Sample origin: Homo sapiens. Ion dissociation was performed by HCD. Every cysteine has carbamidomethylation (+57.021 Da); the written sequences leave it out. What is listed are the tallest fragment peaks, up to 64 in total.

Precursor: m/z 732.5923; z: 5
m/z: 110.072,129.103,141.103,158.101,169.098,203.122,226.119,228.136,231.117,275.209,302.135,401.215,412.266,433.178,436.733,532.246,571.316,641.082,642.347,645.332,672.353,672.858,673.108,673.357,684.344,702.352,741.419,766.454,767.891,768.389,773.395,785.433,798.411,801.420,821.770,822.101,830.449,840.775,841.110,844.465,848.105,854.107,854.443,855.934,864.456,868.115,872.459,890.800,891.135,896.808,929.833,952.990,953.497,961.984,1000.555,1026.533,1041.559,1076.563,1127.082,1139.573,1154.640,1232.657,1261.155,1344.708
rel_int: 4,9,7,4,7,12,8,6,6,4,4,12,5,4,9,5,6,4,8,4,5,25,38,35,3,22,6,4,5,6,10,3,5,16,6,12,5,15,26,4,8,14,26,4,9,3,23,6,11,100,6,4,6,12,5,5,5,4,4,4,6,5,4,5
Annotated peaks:
275.209: y2
412.266: y3
672.353: y5
785.433: y6
1041.559: y8
1154.640: y9
961.984: y16++
1076.563: y18++
1127.082: y19++
821.770: y21+++
840.775: y22+++
864.456: y23+++
1344.708: y24++
896.808: y24+++
929.833: y25+++
231.117: b2
433.178: b4
532.246: b5
645.332: b6
702.352: b7
801.420: b8
872.459: b9
129.103: y1-H2O
952.990: y16-H2O++
684.344: b7-H2O
854.443: b9-H2O
203.122: a2
844.465: a9
141.103: PA-CO internal
169.098: PA internal
226.119: PAG internal
228.136: GVA internal
302.135: VSD internal
110.072: immonium H
822.101: y21+++ isotope
841.110: y22+++ isotope
953.497: y16-H2O++ isotope
Possible peptides:
1. MVSDVLGVAVPAGPLTTKPDYAGHQLQQIMEHKK [99%]
Calculated monoisotopic mass: 3657.9011 Da
Precursor mass error: +6.6 ppm
Matched intensity: 62%
From protein: Snurportin-1 (SNUPN, O95149)
Position in protein: 281-314
Observed mass: 3657.925 Da
Order not fixed by the main ion series: M1-V2, S3-D4, P14-L15, T17-K18, P19-Q25, M30-E31